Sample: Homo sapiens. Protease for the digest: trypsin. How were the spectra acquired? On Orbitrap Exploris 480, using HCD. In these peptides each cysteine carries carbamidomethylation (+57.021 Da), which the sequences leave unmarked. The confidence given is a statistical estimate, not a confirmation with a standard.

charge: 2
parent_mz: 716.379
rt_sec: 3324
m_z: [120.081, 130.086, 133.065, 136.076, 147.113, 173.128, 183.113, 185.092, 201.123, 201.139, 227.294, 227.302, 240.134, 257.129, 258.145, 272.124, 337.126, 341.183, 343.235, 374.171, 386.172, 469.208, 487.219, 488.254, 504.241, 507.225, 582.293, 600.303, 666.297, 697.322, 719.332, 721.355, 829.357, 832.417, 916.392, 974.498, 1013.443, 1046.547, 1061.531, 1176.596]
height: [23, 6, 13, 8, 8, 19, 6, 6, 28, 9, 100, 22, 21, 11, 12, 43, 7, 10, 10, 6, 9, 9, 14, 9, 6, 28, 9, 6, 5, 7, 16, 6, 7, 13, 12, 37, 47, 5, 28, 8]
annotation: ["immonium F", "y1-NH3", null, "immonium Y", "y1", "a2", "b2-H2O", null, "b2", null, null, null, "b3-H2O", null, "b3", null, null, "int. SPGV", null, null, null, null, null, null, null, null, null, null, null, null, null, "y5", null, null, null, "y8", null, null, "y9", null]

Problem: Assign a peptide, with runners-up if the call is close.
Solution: VTGLSPGVTYYFK [very strong, 99%]

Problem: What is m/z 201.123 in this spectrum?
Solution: The m/z 201.123 peak is b2, meaning the first 2 residues (VT), charge 1+.

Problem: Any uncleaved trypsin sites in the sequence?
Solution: Missed sites: 0.